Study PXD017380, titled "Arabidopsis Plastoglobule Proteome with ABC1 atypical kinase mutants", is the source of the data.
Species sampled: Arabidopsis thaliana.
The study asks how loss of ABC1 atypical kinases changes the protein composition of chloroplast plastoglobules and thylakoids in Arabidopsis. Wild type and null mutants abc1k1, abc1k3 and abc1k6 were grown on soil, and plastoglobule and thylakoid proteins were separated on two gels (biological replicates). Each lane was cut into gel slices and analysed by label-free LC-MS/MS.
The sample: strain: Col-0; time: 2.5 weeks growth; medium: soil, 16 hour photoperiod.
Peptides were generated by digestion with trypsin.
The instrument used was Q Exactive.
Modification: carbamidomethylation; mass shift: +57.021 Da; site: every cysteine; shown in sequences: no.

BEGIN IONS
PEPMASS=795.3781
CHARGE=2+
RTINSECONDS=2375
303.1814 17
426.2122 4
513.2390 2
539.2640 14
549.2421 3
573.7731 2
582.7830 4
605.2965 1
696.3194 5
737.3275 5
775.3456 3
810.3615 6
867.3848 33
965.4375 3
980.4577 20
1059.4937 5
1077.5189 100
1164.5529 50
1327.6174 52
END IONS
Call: VYYSPLGNFMDQR (high, 99%)
Mods: none
Chemical formula: C72H104N18O21S
Error: +4.5 ppm
Share of listed intensity explained: 96%
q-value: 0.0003
Observed mass: 1588.742 Da
Interpreted peaks: 1077.5189 y9, 1327.6174 y11, 1164.5529 y10, 867.3848 y7, 980.4577 y8, 303.1814 y2, 539.2640 y9 2+, 810.3615 y6, 696.3194 y5, 737.3275 y12-NH3 2+, 426.2122 b3, 582.7830 y10 2+, 549.2421 y4, 513.2390 b4, 573.7731 y10-H2O 2+